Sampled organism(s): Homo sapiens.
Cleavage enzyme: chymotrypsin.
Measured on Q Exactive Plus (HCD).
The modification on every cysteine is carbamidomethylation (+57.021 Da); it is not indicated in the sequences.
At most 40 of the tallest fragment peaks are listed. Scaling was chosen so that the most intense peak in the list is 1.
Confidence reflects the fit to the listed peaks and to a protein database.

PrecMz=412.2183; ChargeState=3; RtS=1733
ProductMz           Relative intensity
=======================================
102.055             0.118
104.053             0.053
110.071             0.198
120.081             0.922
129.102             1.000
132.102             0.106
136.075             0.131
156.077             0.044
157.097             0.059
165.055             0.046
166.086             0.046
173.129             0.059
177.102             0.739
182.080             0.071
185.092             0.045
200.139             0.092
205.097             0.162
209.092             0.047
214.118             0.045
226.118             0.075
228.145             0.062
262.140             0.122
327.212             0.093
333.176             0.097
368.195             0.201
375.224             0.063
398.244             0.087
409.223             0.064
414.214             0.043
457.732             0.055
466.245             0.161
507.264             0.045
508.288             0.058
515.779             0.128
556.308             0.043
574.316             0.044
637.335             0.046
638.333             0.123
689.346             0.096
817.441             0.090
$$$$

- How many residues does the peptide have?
  It has 11 residues.

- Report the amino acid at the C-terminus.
  Aspartate (D).

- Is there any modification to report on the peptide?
  No, none to report.

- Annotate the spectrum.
  y2 +KD at 262.140, y3 +A at 333.176, y5 +QI at 574.316, y6 +D at 689.346, y7 +K at 817.441, y7++ at 409.223, y8++ +N at 466.245, y9++ +V at 515.779, b2 +GF at 205.097, y5-H2O at 556.308, y8-NH3++ at 457.732, y9-NH3++ at 507.264, a2 at 177.102, int AK at 200.139, int VN at 214.118, immonium F at 120.081

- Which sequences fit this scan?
  GFVNKDQIAKD
Certainty: 0.99
Close rivals: none

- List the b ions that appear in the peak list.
  b2.

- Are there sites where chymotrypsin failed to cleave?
  The missed-cleavage count is 1, with no cut after F2.